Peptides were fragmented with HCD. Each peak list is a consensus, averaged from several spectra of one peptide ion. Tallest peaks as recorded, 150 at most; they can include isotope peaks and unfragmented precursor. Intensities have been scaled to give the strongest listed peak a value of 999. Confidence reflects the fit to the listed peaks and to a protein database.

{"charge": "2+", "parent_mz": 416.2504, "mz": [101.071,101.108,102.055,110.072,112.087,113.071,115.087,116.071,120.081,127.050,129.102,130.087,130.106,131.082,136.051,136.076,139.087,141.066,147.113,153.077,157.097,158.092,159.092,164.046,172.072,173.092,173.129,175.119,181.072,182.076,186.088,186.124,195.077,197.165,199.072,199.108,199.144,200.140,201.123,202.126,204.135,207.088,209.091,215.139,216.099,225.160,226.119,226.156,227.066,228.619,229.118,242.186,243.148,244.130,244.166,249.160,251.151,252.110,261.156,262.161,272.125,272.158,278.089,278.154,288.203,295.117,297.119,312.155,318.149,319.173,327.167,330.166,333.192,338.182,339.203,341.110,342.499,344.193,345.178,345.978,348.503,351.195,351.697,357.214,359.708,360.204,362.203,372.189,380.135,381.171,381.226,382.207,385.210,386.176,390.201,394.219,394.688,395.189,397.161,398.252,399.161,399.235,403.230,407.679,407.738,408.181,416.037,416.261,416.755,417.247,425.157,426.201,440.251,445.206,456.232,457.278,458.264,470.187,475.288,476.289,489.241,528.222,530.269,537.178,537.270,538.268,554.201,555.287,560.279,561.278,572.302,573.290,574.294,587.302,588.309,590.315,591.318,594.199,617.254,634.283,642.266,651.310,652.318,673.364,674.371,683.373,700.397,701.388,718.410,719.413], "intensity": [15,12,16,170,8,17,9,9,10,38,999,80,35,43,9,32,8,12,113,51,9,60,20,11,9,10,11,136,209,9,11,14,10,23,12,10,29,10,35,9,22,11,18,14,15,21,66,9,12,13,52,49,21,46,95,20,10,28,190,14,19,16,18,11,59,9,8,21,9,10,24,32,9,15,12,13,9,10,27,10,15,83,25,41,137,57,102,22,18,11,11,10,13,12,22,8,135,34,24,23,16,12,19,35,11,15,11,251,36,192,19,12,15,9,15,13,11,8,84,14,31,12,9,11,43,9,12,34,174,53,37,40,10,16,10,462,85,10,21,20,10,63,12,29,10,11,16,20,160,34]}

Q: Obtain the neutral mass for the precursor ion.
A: It comes to 830.486 Da, via (m/z − 1.00728) × 2.

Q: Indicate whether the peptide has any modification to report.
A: No reportable modification.

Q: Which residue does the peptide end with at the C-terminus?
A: K (lysine).

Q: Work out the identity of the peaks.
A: 147.113 y1 +K, 261.156 y2 +N, 362.203 y3 +T, 475.288 y4 +L, 590.315 y5 +D, 718.410 y6 +K, 359.708 y6^2, 242.186 b2 +LK, 357.214 b3 +D, 129.102 y1-18, 130.087 y1-17, 243.148 y2-18, 244.130 y2-17, 344.193 y3-18, 345.178 y3-17, 457.278 y4-18, 458.264 y4-17, 572.302 y5-18, 573.290 y5-17, 700.397 y6-18, 701.388 y6-17, 351.195 y6-17^2, 225.160 b2-17, 339.203 b3-18, 407.738 p-17^2, 312.155 int. DLT-18, 330.166 int. DLT, 101.108 imm K, 130.106 y1-18 isotope, 262.161 y2 isotope, 351.697 y6-17^2 isotope, 360.204 y6^2 isotope, 476.289 y4 isotope, 574.294 y5-17 isotope, 591.318 y5 isotope, 719.413 y6 isotope

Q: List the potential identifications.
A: LKDLTNK
Est. probability: 99%
Could also be: nothing close

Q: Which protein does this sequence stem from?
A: Glucose-1-phosphate adenylyltransferase (glgC, P0A6V1), residues 33 to 39.

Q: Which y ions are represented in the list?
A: y1, y2, y3, y4, y5 and y6.